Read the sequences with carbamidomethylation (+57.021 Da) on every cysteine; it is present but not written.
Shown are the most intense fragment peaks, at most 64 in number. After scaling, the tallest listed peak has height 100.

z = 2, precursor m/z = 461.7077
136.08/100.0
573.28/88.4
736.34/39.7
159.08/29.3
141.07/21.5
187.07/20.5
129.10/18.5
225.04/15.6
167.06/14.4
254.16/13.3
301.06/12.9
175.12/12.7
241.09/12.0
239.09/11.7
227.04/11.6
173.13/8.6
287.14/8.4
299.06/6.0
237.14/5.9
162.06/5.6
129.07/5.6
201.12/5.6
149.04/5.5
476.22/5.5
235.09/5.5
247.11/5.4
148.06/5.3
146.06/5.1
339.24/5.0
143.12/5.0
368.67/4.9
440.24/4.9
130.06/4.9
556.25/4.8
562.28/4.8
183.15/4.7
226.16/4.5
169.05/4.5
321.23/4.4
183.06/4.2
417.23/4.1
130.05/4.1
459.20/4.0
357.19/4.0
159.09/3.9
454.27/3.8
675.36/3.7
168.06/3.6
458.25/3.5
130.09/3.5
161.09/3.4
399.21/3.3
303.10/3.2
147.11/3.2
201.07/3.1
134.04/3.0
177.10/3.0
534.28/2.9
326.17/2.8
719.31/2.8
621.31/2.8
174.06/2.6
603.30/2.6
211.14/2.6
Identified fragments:
- 136.08: Imm-Y
- 573.28: y4
- 736.34: y5
- 159.08: a2
- 187.07: b2
- 254.16: int(PR)
- 287.14: y4++
- 476.22: y3
- 368.67: y5++
- 440.24: int(PRW)
- 556.25: y4-NH3
- 459.20: y3-NH3
- 159.09: Imm-W
- 134.04: y1
- 719.31: y5-NH3
- 603.30: int(YPRW)
Peptide: GEYPRWD, probability 0.95
Bond coverage: 4 of 6 | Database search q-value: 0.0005 | Order taken from the database: G1-E2, R5-W6

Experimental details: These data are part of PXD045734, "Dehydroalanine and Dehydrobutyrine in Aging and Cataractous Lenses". Origin (species): Homo sapiens. Sample details: material: lens fiber cells; extract: urea-insoluble fraction; lens region: cortex. Digestion: trypsin. Run on Q Exactive, fragmented with HCD.